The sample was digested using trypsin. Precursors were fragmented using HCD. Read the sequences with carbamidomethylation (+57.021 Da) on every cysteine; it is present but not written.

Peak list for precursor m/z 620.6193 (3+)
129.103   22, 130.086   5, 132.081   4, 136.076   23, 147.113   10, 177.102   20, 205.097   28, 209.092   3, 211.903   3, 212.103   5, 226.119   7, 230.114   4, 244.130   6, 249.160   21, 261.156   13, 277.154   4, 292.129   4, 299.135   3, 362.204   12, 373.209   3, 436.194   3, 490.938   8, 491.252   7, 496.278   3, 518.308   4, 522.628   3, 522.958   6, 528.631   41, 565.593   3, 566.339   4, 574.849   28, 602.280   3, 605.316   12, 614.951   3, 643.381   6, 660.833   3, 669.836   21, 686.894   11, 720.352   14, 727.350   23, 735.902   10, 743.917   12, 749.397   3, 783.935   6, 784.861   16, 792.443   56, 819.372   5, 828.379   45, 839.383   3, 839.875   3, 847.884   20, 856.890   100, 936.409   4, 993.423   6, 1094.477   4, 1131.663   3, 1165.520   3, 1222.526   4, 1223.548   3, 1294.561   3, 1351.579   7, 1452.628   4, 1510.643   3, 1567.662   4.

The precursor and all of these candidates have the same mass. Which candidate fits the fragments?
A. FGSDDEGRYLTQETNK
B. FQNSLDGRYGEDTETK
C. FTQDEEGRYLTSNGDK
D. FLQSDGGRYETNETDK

FGSDDEGRYLTQETNK, candidate A. Tally of matched b and y ions: 12 for A, 2 for B, 2 for C and 3 for D.

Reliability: 0.99
Peak annotations: {"y1": 147.113, "y2": 261.156, "y3": 362.204, "y6": 720.352, "y10²⁺": 605.316, "y11²⁺": 669.836, "y12²⁺": 727.350, "y13²⁺": 784.861, "y14²⁺": 828.379, "y15²⁺": 856.890, "b2": 205.097, "b3": 292.129, "y1-H2O": 129.103, "y1-NH3": 130.086, "y2-NH3": 244.130, "y5-NH3": 602.280, "y11-H2O²⁺": 660.833, "y14-H2O²⁺": 819.372, "y15-H2O²⁺": 847.884, "a2": 177.102, "internal-TQ-H2O": 212.103, "internal-TQ": 230.114, "internal-YL-CO": 249.160, "internal-YL": 277.154, "imm(Y)": 136.076}